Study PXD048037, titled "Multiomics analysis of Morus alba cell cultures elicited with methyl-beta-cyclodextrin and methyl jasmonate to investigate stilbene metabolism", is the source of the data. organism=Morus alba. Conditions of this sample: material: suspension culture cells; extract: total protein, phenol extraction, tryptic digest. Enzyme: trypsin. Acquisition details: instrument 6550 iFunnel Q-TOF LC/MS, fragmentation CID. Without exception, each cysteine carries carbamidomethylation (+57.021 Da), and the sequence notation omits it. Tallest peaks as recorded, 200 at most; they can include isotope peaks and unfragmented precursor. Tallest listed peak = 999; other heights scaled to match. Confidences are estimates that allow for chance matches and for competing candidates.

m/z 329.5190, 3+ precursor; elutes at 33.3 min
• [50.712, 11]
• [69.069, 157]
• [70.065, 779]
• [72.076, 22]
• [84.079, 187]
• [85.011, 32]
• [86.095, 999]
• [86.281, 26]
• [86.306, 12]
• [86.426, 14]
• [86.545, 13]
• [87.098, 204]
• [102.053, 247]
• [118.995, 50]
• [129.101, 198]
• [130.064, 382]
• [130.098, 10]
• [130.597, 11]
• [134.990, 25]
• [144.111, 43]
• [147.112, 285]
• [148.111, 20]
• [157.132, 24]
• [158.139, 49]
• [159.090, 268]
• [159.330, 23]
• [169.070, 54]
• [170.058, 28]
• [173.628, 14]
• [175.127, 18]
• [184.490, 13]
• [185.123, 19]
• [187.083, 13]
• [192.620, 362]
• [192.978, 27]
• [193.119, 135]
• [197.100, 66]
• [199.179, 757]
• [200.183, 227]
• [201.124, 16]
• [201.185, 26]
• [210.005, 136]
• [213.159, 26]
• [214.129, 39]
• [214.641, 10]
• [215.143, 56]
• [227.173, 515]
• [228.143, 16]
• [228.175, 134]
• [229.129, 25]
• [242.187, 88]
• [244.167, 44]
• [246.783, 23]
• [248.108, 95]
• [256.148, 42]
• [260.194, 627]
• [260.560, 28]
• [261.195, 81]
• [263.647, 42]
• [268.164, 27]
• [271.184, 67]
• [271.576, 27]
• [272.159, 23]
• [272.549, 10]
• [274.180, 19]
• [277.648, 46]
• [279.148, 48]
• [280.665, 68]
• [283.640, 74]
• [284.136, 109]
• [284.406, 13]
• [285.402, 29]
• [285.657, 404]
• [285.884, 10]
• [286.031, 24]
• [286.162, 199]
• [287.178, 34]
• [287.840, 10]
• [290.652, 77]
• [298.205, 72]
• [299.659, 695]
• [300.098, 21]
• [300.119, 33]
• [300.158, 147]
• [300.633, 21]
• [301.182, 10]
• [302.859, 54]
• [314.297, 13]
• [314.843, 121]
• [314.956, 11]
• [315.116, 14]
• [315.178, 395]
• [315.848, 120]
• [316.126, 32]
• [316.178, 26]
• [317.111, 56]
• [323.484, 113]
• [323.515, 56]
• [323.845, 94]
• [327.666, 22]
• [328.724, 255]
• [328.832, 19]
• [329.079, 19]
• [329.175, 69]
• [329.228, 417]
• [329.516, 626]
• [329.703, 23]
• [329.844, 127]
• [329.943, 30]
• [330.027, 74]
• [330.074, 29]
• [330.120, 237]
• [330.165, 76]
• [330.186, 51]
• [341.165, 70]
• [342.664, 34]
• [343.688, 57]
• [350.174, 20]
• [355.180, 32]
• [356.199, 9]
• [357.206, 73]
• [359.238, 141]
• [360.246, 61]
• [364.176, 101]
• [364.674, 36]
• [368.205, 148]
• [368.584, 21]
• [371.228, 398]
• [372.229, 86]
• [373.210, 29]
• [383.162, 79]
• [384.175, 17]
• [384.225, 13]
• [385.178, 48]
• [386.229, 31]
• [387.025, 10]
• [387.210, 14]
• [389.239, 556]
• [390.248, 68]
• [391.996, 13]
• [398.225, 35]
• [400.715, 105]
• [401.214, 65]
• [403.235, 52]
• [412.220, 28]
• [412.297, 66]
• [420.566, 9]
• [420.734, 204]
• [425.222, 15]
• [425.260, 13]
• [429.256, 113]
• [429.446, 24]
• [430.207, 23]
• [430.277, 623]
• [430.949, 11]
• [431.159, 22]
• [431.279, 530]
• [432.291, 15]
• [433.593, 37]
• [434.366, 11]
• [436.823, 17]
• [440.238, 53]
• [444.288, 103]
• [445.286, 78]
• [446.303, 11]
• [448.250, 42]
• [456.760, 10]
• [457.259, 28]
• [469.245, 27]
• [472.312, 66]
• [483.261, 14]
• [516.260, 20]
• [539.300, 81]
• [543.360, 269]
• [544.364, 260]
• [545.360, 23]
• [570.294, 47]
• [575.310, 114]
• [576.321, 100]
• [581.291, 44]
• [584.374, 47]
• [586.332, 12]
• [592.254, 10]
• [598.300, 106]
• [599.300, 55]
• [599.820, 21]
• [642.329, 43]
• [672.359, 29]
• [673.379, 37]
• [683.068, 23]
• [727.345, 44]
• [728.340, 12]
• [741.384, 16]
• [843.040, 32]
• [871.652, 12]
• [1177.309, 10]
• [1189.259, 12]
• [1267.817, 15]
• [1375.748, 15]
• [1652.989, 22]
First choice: GRTPWEIK
Match probability: 99%
Modifications: none
Theoretical neutral mass: 985.5345 Da
Precursor error: +0.7 ppm
Matched intensity: 39%
Backbone bonds with an ion: 6 of 7
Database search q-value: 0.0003
Protein match: SHSP domain-containing protein (L484_027612, W9RCI5)
Position in protein: 121-128
Observed mass: 985.535 Da
Assigned peaks: [(70.065, "imm(P)"), (84.079, "imm(K-NH3)"), (86.095, "imm(L/I)"), (102.053, "imm(E)"), (129.101, "y1-H2O"), (147.112, "y1"), (159.090, "imm(W)"), (197.100, "b2-NH3"), (214.129, "b2"), (260.194, "y2"), (261.195, "y2 iso1"), (284.136, "PW internal"), (287.178, "a3"), (290.652, "b5-H2O(2+)"), (299.659, "b5(2+)"), (300.158, "b5(2+) iso1"), (315.178, "b3"), (316.126, "WE internal"), (316.178, "b3 iso1"), (323.515, "parent-H2O(3+)"), (323.845, "parent-NH3(3+)"), (329.516, "parent(3+)"), (355.180, "b6-H2O(2+)"), (364.176, "b6(2+)"), (371.228, "y3-H2O"), (372.229, "y3-H2O iso1"), (387.210, "y6(2+)"), (389.239, "y3"), (412.220, "b4"), (575.310, "y4"), (581.291, "b5-NH3"), (598.300, "b5"), (599.300, "b5 iso1"), (672.359, "y5"), (727.345, "b6")]